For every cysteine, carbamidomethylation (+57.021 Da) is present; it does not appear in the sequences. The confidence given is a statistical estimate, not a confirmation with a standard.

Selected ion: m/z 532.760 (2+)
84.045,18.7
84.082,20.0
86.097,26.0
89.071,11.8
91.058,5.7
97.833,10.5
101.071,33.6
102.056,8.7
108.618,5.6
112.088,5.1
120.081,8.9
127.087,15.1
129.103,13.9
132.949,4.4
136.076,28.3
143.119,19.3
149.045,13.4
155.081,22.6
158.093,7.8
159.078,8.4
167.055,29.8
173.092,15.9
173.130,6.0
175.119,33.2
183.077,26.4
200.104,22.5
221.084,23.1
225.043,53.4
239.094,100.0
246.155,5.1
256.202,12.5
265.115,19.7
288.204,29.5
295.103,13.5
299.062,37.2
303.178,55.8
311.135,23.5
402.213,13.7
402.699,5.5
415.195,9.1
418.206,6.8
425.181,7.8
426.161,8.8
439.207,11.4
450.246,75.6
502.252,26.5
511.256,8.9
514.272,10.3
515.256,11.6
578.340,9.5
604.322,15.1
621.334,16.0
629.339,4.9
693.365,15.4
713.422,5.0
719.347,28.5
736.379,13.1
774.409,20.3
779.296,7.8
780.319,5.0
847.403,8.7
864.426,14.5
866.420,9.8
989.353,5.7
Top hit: EAQDK[Carbamyl]FGAR - probable, 90%
PTMs: carbamylation on K5; Chemical formula: C44H69N15O16; Calculated monoisotopic mass: 1063.5047 Da; Share of listed intensity explained: 37%; Cleavages seen: 7 of 8; Protein match: 3-ketoacyl-CoA thiolase (fadA, Q9HZJ3); Organism: Pseudomonas aeruginosa; Measured neutral mass: 1063.505 Da
Assigned peaks:
84.045,18.7 "immonium E-H2O"
84.082,20.0 "unknown"
86.097,26.0 "unknown"
89.071,11.8 "unknown"
91.058,5.7 "unknown"
97.833,10.5 "unknown"
101.071,33.6 "immonium Q"
102.056,8.7 "a1"
108.618,5.6 "unknown"
112.088,5.1 "immonium R-NH3"
120.081,8.9 "immonium F"
127.087,15.1 "unknown"
129.103,13.9 "unknown"
132.949,4.4 "unknown"
136.076,28.3 "unknown"
143.119,19.3 "unknown"
149.045,13.4 "unknown"
155.081,22.6 "unknown"
158.093,7.8 "y1-NH3"
159.078,8.4 "unknown"
167.055,29.8 "unknown"
173.092,15.9 "a2"
173.130,6.0 "unknown"
175.119,33.2 "y1"
183.077,26.4 "b2-H2O"
200.104,22.5 "unknown"
221.084,23.1 "unknown"
225.043,53.4 "unknown"
239.094,100.0 "unknown"
246.155,5.1 "y2"
256.202,12.5 "unknown"
265.115,19.7 "unknown"
288.204,29.5 "unknown"
295.103,13.5 "unknown"
299.062,37.2 "unknown"
303.178,55.8 "y3"
311.135,23.5 "b3-H2O"
402.213,13.7 "unknown"
402.699,5.5 "unknown"
415.195,9.1 "int. QDK[Carbamyl]"
418.206,6.8 "unknown"
425.181,7.8 "unknown"
426.161,8.8 "b4-H2O"
439.207,11.4 "unknown"
450.246,75.6 "y4"
502.252,26.5 "unknown"
511.256,8.9 "unknown"
514.272,10.3 "unknown"
515.256,11.6 "unknown"
578.340,9.5 "unknown"
604.322,15.1 "y5-NH3"
621.334,16.0 "y5"
629.339,4.9 "unknown"
693.365,15.4 "unknown"
713.422,5.0 "unknown"
719.347,28.5 "y6-NH3"
736.379,13.1 "y6"
774.409,20.3 "unknown"
779.296,7.8 "unknown"
780.319,5.0 "unknown"
847.403,8.7 "y7-NH3"
864.426,14.5 "y7"
866.420,9.8 "unknown"
989.353,5.7 "unknown"

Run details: The sample analysed here came from Pseudomonas aeruginosa BWHPSA046. Sample details: strain: PAO1; material: total cell lysate; extract: streptavidin enrichment of desthiobiotin-clicked proteins. The peptides result from digestion with trypsin. The instrument in this experiment was Q Exactive Plus. Fragment m/z values are singly charged equivalents where a charge could be assigned, and as recorded otherwise.